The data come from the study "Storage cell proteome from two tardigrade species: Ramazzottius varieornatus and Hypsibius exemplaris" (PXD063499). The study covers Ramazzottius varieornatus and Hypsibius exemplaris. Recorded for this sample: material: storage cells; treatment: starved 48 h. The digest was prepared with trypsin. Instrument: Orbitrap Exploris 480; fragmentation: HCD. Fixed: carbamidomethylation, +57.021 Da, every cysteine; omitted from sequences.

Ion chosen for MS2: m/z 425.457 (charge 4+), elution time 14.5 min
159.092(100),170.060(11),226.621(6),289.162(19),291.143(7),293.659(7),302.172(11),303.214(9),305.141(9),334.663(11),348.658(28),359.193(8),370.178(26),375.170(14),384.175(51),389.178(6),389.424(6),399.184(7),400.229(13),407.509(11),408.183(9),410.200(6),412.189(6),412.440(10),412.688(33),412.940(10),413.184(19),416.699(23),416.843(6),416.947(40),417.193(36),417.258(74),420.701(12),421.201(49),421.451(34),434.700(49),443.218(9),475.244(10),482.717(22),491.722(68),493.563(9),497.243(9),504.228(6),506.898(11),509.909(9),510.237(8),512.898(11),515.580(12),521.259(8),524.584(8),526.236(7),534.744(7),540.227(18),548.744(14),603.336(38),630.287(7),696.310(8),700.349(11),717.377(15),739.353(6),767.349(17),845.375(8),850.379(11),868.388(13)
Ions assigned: y2 +RK at 303.214 | y3 +N at 417.258 | y4 +W at 603.336 | y4^2 at 302.172 | y5 +N at 717.377 | y5^2 at 359.193 | y13^3 at 521.259 | b5^2 at 305.141 | b6 +S at 696.310 | b6^2 at 348.658 | b7 +A at 767.349 | b7^2 at 384.175 | b8 +T at 868.388 | b8^2 at 434.700 | b9^2 +N at 491.722 | b10^2 +N at 548.744 | y3-NH3 at 400.229 | y4-NH3^2 at 293.659 | y5-NH3 at 700.349 | b7-H2O^2 at 375.170 | b8-H2O at 850.379 | b9-H2O^2 at 482.717 | b10-NH3^2 at 540.227 | a7 at 739.353 | precursor-NH3^4 at 421.201 | immonium W at 159.092 | precursor-NH3^4+i at 421.451
Match: HGREESATNNWNRK (prob. 99%)
Modified residues: none
Elemental formula: C69H107N27O24
Share of listed intensity explained: 61%
Measured neutral mass: 1697.799 Da
Residues the ladder does not order: G2-E5, R13-K14